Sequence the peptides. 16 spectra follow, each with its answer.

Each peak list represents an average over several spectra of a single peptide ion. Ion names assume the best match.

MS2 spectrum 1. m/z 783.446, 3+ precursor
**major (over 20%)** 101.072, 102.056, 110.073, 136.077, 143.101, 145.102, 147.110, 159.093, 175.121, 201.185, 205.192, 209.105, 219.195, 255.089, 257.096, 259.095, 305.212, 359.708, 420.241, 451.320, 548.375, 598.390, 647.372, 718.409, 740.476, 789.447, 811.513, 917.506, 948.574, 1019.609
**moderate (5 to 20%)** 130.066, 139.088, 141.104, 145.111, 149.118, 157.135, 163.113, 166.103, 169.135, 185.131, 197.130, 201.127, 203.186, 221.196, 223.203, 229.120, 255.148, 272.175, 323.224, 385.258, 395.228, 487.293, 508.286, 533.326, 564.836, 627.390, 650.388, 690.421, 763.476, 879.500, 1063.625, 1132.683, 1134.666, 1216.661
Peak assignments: {"175.121": "y1 +R", "272.175": "y2 +P", "385.258": "y3 +I", "627.390": "y5 +LE", "740.476": "y6 +L", "811.513": "y7 +A", "948.574": "y8 +H", "1019.609": "y9 +A", "1132.683": "y10 +L", "420.241": "b1 +(itraq8)-D", "533.326": "b2 +L", "647.372": "b3 +N", "718.409": "b4 +A", "789.447": "b5 +A", "917.506": "b6 +Q", "1216.661": "b9 +LDA", "255.148": "y2-NH3", "690.421": "a4", "101.072": "imm. Q", "102.056": "imm. E", "110.073": "imm. H", "305.212": "whole tag"}
Leading candidate: (itraq8)-DLNAAQLDALAHALLEIPR (secure)
Backbone bonds with an ion: 15 of 18 | Species: Escherichia coli

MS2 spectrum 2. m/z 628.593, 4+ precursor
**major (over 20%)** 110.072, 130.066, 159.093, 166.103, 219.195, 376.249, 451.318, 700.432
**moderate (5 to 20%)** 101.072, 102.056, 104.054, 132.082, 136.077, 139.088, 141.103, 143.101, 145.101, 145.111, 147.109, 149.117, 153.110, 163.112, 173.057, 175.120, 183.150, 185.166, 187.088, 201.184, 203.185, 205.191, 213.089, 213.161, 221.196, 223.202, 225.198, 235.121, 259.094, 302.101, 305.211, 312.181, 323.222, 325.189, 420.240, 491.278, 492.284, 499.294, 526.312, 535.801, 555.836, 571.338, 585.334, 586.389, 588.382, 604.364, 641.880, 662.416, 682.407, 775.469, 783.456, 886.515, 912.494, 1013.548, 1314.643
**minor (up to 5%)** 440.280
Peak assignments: {"175.120": "y1 +R", "312.181": "y2 +H", "526.312": "y4 +TL", "682.407": "y6 +GV", "783.456": "y7 +T", "912.494": "y8 +E", "1013.548": "y9 +T", "1314.643": "y12 +N(deam)GE", "376.249": "b1 +(itraq8)-A", "586.389": "b3 +PL", "700.432": "b4 +N", "886.515": "b5 +W", "302.101": "internal N(deam)GE", "325.189": "internal PLN", "102.056": "imm. E", "110.072": "imm. H", "159.093": "imm. W", "305.211": "whole tag"}
Leading candidate: (itraq8)-APLNWVLVN(deam)GETETGVTLHR (secure)
Backbone bonds with an ion: 12 of 19 | Species: Escherichia coli

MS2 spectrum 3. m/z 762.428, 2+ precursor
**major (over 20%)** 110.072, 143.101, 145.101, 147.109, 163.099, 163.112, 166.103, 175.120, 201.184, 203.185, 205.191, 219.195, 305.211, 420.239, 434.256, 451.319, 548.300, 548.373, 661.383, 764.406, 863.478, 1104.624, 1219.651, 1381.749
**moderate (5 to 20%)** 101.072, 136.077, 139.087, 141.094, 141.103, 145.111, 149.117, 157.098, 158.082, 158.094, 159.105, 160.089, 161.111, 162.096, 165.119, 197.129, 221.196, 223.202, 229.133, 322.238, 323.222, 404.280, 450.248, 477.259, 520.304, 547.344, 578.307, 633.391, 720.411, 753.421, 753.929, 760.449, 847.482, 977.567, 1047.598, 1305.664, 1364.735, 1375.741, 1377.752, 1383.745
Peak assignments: {"175.120": "y1 +R", "450.248": "y4 +GFA", "578.307": "y5 +Q", "764.406": "y7 +SV", "863.478": "y8 +V", "1047.598": "y10 +AI", "1104.624": "y11 +G", "420.239": "b1 +(itraq8)-D", "477.259": "b2 +G", "548.300": "b3 +A", "661.383": "b4 +I", "760.449": "b5 +V", "847.482": "b6 +S", "158.094": "y1-NH3", "229.133": "y2-NH3", "520.304": "a3", "633.391": "a4", "753.421": "precursor-H2O++", "101.072": "imm. Q", "305.211": "whole tag", "753.929": "precursor-H2O++ iso1"}
Leading candidate: (itraq8)-DGAIVSVQGFAR (secure)
Backbone bonds with an ion: 9 of 11

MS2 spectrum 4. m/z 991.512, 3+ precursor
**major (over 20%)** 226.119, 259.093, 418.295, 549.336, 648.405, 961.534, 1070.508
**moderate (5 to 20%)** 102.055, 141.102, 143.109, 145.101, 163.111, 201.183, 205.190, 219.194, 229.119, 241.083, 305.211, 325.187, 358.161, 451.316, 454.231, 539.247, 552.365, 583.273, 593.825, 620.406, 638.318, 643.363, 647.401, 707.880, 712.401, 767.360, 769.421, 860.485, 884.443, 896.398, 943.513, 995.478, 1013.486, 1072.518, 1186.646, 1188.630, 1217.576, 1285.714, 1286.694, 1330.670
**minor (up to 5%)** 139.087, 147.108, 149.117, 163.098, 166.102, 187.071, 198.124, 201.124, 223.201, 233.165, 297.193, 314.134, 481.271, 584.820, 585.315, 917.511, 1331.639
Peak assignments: {"451.316": "y1 +K(itraq8)", "552.365": "y2 +T", "712.401": "y3 +C(cam)", "769.421": "y4 +G", "884.443": "y5 +N(deam)", "1013.486": "y6 +E", "1070.508": "y7 +G", "1217.576": "y8 +F", "1330.670": "y9 +L", "418.295": "b1 +(itraq8)-I", "549.336": "b2 +M", "648.405": "b3 +V", "860.485": "b5 +PD", "961.534": "b6 +T", "1186.646": "b8 +PQ", "1285.714": "b9 +V", "995.478": "y6-H2O", "943.513": "b6-H2O", "620.406": "a3", "187.071": "internal GE", "198.124": "internal PQ-CO", "201.124": "internal VE-CO", "226.119": "internal PQ", "229.119": "internal VE", "241.083": "internal EE-H2O", "259.093": "internal EE", "314.134": "internal PDT", "325.187": "internal PQV", "358.161": "internal VEE", "454.231": "internal PQVE", "539.247": "internal PDTPQ", "583.273": "internal PQVEE", "638.318": "internal PDTPQV", "102.055": "imm. E", "305.211": "whole tag"}
Leading candidate: (itraq8)-IMVPDTPQVEEVLFGEN(deam)GC(cam)TK(itraq8) (secure)
Backbone bonds with an ion: 16 of 20 | Species: Escherichia coli

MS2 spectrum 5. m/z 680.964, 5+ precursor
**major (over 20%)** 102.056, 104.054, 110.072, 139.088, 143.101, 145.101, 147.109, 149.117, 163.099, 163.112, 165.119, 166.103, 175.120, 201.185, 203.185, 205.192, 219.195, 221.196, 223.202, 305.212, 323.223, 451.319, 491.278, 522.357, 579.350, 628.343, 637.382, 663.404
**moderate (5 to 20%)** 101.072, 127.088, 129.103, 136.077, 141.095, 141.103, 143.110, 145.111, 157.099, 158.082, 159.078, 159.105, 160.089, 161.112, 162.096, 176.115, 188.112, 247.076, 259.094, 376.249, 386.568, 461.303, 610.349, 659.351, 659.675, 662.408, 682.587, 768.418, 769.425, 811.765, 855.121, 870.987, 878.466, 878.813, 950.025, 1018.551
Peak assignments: {"451.319": "y1 +K(itraq8)", "522.357": "y2 +A", "637.382": "y3 +D", "768.418": "y4 +M", "376.249": "b1 +(itraq8)-A", "491.278": "b2 +D", "628.343": "b3 +H", "579.350": "b5++ +PK(itraq8)", "386.568": "b5+++", "950.025": "b12++", "1018.551": "b13++ +H", "811.765": "b17+++", "878.466": "b19+++ +EA", "101.072": "imm. Q", "102.056": "imm. E", "104.054": "imm. M", "110.072": "imm. H", "305.212": "whole tag", "878.813": "b19+++ iso1"}
Leading candidate: (itraq8)-ADHPK(itraq8)PDSLISEHPTAQEAMDAK(itraq8) (secure)
Backbone bonds with an ion: 11 of 22 | Species: Escherichia coli

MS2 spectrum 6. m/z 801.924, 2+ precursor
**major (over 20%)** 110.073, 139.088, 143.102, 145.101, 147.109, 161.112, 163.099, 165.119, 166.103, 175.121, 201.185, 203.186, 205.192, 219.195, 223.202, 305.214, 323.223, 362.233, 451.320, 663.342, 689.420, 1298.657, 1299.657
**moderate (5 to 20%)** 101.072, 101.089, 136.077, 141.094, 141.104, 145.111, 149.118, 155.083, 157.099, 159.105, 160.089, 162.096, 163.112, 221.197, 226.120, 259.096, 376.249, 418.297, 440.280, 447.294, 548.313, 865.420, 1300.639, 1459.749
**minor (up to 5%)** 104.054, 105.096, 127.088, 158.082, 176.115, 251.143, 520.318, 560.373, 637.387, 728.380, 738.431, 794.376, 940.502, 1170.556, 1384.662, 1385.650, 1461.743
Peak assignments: {"451.320": "y1 +K(itraq8)", "637.387": "y3 +GE", "738.431": "y4 +T", "940.502": "y6 +MA", "362.233": "b1 +(itraq8)-G", "548.313": "b2 +W", "663.342": "b3 +D", "794.376": "b4 +M", "865.420": "b5 +A", "520.318": "a2", "104.054": "imm. M", "305.214": "whole tag"}
Leading candidate: (itraq8)-GWDMATGEK(itraq8) (probable)
Backbone bonds with an ion: 7 of 8 | Species: Escherichia coli

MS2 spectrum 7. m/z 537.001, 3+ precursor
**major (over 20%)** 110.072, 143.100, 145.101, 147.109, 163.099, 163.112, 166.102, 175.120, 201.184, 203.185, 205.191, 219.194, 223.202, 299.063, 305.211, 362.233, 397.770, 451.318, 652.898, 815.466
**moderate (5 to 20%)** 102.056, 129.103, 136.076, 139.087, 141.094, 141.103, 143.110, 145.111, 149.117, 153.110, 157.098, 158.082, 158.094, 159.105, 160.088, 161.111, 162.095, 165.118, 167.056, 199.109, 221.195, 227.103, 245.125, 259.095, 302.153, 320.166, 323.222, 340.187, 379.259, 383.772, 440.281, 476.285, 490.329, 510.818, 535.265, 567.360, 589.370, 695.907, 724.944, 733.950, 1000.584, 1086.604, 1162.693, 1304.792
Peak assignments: {"175.120": "y1 +R", "476.285": "y4 +TLS", "589.370": "y5 +L", "815.466": "y7 +PE", "362.233": "b1 +(itraq8)-G", "397.770": "b2++ +K(itraq8)", "510.818": "b4++ +PE", "567.360": "b5++ +L", "158.094": "y1-NH3", "245.125": "y2-NH3", "102.056": "imm. E", "305.211": "whole tag"}
Leading candidate: (itraq8)-GK(itraq8)PELTLSR (secure)
Backbone bonds with an ion: 5 of 8 | Species: Escherichia coli

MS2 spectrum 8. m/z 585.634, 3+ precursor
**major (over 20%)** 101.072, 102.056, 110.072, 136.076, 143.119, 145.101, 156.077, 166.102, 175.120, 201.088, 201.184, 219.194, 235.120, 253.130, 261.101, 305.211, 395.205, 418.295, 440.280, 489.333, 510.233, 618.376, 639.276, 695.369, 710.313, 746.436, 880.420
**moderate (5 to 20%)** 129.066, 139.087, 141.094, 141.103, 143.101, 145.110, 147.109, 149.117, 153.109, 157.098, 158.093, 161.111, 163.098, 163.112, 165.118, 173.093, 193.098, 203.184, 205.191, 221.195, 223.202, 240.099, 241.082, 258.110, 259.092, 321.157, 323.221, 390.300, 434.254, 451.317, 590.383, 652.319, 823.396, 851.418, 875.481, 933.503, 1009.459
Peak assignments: {"175.120": "y1 +R", "395.205": "y3 +GY", "510.233": "y4 +D", "639.276": "y5 +E", "710.313": "y6 +A", "823.396": "y7 +I", "880.420": "y8 +G", "1009.459": "y9 +E", "418.295": "b1 +(itraq8)-I", "489.333": "b2 +A", "618.376": "b3 +E", "746.436": "b4 +Q", "875.481": "b5 +E", "158.093": "y1-NH3", "321.157": "y2-NH3", "390.300": "a1", "590.383": "a3", "101.072": "imm. Q", "102.056": "imm. E", "136.076": "imm. Y", "305.211": "whole tag"}
Leading candidate: (itraq8)-IAEQEGIAEDGYR (secure)
Backbone bonds with an ion: 11 of 12 | Species: Escherichia coli

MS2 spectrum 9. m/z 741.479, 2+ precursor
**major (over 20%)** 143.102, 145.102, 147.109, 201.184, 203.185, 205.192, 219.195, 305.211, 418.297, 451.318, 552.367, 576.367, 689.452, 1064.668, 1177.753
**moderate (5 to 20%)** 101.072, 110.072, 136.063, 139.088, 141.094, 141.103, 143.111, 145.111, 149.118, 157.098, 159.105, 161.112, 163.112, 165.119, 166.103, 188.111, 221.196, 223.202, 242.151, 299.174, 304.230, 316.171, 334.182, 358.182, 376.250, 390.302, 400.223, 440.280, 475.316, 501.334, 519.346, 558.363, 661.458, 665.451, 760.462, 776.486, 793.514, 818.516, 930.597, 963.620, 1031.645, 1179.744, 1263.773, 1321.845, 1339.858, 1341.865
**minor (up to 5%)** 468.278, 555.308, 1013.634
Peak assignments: {"451.318": "y1 +K(itraq8)", "552.367": "y2 +T", "665.451": "y3 +I", "793.514": "y4 +Q", "963.620": "y6 +GI", "1064.668": "y7 +T", "418.297": "b1 +(itraq8)-I", "519.346": "b2 +T", "576.367": "b3 +G", "689.452": "b4 +I", "930.597": "b6 +QI", "1031.645": "b7 +T", "776.486": "y4-NH3", "501.334": "b2-H2O", "1013.634": "b7-H2O", "390.302": "a1", "661.458": "a4", "299.174": "internal GIQ", "400.223": "internal TGIQ", "101.072": "imm. Q", "305.211": "whole tag"}
Leading candidate: (itraq8)-ITGIQITK(itraq8) (secure)
Backbone bonds with an ion: 7 of 7 | Species: Escherichia coli

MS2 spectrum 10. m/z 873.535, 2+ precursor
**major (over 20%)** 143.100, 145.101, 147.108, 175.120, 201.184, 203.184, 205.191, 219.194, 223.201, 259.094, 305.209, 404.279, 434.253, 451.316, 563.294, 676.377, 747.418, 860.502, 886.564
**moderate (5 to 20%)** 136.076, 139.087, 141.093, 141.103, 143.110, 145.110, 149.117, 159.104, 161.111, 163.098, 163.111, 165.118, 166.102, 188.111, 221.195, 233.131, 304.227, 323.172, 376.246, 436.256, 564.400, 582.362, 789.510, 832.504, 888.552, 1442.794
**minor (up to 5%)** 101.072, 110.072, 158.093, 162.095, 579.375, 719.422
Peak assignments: {"451.316": "y1 +K(itraq8)", "564.400": "y2 +I", "789.510": "y4 +PQ", "886.564": "y5 +P", "434.253": "b1 +(itraq8)-E", "563.294": "b2 +E", "676.377": "b3 +L", "747.418": "b4 +A", "860.502": "b5 +I", "719.422": "a4", "832.504": "a5", "323.172": "internal PPQ", "436.256": "internal IPPQ", "101.072": "imm. Q", "305.209": "whole tag"}
Leading candidate: (itraq8)-EELAIPPQIK(itraq8) (secure)
Backbone bonds with an ion: 8 of 9 | Species: Escherichia coli

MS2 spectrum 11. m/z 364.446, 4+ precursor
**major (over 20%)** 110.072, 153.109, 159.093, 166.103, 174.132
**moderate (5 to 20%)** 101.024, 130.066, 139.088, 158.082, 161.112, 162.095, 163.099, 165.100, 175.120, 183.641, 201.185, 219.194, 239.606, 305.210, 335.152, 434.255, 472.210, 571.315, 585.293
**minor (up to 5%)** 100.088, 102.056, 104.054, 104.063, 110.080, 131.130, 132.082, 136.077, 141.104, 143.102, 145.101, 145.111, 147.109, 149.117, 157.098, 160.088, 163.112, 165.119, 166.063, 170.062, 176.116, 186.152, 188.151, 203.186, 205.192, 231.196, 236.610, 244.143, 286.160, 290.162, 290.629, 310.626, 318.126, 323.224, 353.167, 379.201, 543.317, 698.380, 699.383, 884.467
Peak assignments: {"175.120": "y1 +R", "335.152": "y2 +C(cam)", "472.210": "y3 +H", "236.610": "y3++", "585.293": "y4 +L", "698.380": "y5 +L", "884.467": "y6 +W", "434.255": "b1 +(itraq8)-E", "571.315": "b2 +H", "286.160": "b2++", "379.201": "b3++ +W", "318.126": "y2-NH3", "543.317": "a2", "102.056": "imm. E", "110.072": "imm. H", "159.093": "imm. W", "305.210": "whole tag"}
Leading candidate: (itraq8)-EHWLLHC(cam)R (secure)
Backbone bonds with an ion: 7 of 7 | Species: Escherichia coli

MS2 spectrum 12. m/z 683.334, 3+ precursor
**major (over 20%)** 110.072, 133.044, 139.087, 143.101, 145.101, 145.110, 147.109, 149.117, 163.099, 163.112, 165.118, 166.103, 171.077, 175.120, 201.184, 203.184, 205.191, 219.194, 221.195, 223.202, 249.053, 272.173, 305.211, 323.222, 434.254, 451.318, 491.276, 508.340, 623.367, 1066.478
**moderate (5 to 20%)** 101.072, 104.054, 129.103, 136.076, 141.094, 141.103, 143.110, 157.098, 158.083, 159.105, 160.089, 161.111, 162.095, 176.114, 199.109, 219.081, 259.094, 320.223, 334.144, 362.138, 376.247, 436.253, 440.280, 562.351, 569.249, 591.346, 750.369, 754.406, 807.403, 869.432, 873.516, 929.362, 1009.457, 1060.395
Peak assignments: {"451.318": "y1 +K(itraq8)", "508.340": "y2 +G", "623.367": "y3 +N(deam)", "754.406": "y4 +M", "869.432": "y5 +N(deam)", "434.254": "b1 +(itraq8)-E", "491.276": "b2 +G", "750.369": "b4 +VC(cam)", "807.403": "b5 +G", "1009.457": "b7 +SD", "1066.478": "b8 +G", "562.351": "a3", "104.054": "imm. M", "133.044": "imm. C(cam)", "305.211": "whole tag"}
Leading candidate: (itraq8)-EGVC(cam)GSDGLN(deam)MN(deam)GK(itraq8) (secure)
Backbone bonds with an ion: 11 of 13 | Species: Escherichia coli

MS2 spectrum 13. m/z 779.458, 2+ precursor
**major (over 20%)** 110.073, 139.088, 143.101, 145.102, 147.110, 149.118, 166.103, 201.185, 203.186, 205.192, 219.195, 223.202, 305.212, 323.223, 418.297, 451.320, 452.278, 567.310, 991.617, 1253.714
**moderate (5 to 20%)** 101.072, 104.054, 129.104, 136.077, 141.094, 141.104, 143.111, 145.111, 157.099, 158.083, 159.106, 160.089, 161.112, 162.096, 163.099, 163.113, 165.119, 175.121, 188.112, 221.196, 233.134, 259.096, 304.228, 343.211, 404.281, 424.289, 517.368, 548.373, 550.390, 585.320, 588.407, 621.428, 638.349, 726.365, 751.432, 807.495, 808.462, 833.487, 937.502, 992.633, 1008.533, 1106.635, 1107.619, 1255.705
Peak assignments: {"451.320": "y1 +K(itraq8)", "550.390": "y2 +V", "621.428": "y3 +A", "807.495": "y5 +GE", "991.617": "y7 +AI", "1106.635": "y8 +N(deam)", "452.278": "b1 +(itraq8)-F", "567.310": "b2 +N(deam)", "638.349": "b3 +A", "751.432": "b4 +I", "808.462": "b5 +G", "937.502": "b6 +E", "1008.533": "b7 +A", "1107.619": "b8 +V", "424.289": "a1", "305.212": "whole tag", "992.633": "y7 iso1"}
Leading candidate: (itraq8)-FN(deam)AIGEAVK(itraq8) (secure)
Backbone bonds with an ion: 8 of 8 | Species: Escherichia coli

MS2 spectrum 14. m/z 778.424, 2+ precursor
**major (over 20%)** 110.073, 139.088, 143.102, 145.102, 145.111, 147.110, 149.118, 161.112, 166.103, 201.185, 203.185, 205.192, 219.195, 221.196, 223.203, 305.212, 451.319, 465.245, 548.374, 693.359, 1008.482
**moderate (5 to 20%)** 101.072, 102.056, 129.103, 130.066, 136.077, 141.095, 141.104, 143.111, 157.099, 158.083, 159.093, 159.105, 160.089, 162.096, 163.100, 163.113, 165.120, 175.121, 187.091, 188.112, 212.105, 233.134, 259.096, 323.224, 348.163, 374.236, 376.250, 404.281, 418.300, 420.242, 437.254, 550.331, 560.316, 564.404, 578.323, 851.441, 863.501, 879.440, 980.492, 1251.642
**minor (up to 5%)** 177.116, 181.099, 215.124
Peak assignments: {"451.319": "y1 +K(itraq8)", "548.374": "y2 +P", "863.501": "y4 +WE", "465.245": "b1 +(itraq8)-C(cam)", "578.323": "b2 +L", "693.359": "b3 +D", "879.440": "b4 +W", "1008.482": "b5 +E", "560.316": "b2-H2O", "437.254": "a1", "550.331": "a2", "851.441": "a4", "980.492": "a5", "102.056": "imm. E", "159.093": "imm. W", "305.212": "whole tag"}
Leading candidate: (itraq8)-C(cam)LDWEPK(itraq8) (secure)
Backbone bonds with an ion: 6 of 6 | Species: Escherichia coli

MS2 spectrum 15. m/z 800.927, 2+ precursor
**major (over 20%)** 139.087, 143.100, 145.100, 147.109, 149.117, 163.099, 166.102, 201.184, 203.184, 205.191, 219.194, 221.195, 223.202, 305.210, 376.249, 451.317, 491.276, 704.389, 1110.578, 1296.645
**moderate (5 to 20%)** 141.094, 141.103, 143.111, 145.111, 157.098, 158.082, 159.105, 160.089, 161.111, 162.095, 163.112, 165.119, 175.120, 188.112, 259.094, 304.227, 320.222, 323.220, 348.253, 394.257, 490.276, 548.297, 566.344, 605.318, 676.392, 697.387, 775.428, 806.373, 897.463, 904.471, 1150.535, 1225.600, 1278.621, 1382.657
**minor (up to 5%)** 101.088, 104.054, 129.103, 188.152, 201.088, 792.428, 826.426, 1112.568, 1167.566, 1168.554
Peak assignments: {"451.317": "y1 +K(itraq8)", "566.344": "y2 +D", "697.387": "y3 +M", "826.426": "y4 +E", "897.463": "y5 +A", "1110.578": "y8 +GGV", "1225.600": "y9 +N(deam)", "376.249": "b1 +(itraq8)-A", "491.276": "b2 +N(deam)", "548.297": "b3 +G", "605.318": "b4 +G", "704.389": "b5 +V", "775.428": "b6 +A", "904.471": "b7 +E", "1150.535": "b9 +MD", "348.253": "a1", "676.392": "a5", "104.054": "imm. M", "305.210": "whole tag"}
Leading candidate: (itraq8)-AN(deam)GGVAEMDK(itraq8) (secure)
Backbone bonds with an ion: 9 of 9 | Species: Escherichia coli

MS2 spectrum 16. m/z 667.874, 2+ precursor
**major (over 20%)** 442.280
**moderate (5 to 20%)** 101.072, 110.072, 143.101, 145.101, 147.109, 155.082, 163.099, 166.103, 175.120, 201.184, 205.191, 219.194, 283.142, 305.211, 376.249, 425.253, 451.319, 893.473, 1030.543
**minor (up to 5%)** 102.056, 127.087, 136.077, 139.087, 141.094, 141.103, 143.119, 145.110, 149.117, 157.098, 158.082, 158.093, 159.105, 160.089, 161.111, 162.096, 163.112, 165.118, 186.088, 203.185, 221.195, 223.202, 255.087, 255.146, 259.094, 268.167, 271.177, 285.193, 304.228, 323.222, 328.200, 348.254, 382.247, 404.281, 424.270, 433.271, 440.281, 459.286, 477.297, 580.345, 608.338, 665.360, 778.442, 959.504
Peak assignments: {"175.120": "y1 +R", "442.280": "y4 +PGL", "959.504": "y9", "376.249": "b1 +(itraq8)-A", "477.297": "b2 +T", "608.338": "b3 +M", "665.360": "b4 +G", "778.442": "b5 +L", "893.473": "b6 +D", "158.093": "y1-NH3", "271.177": "y2-NH3", "328.200": "y3-NH3", "424.270": "y4-H2O", "425.253": "y4-NH3", "459.286": "b2-H2O", "348.254": "a1", "580.345": "a3", "127.087": "internal PG-CO", "155.082": "internal PG", "268.167": "internal PGL", "305.211": "whole tag"}
Leading candidate: (itraq8)-ATMGLDPGLR (secure)
Backbone bonds with an ion: 7 of 9 | Species: Escherichia coli

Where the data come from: This sample is of Escherichia coli origin. The method of fragmentation was HCD.